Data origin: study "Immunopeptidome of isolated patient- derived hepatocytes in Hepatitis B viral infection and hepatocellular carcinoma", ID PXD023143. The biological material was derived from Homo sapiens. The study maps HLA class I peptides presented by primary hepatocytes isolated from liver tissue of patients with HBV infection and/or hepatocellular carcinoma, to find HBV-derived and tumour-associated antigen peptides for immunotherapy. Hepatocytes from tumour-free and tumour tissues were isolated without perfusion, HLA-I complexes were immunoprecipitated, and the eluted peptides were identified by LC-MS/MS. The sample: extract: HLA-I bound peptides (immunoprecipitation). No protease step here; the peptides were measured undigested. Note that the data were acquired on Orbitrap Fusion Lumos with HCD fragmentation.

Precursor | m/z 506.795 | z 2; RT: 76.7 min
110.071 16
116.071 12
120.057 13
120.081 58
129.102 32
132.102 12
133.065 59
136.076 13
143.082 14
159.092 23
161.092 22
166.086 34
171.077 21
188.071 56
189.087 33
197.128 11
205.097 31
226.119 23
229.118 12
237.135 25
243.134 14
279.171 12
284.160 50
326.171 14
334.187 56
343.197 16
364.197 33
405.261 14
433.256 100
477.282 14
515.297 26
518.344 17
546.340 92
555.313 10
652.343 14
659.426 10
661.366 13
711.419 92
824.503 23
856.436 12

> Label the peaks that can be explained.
{"110.071": "imm H", "120.081": "imm F", "161.092": "a(2)", "166.086": "y(1)", "171.077": "b(2)-H2O", "189.087": "b(2)", "279.171": "y(2)", "284.160": "b(3)-H2O", "334.187": "internal PVH", "433.256": "internal PVHV", "515.297": "y(4)", "546.340": "internal PVHVL", "711.419": "y(6)", "824.503": "y(7)"}

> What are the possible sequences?
STIPVHVLF 99%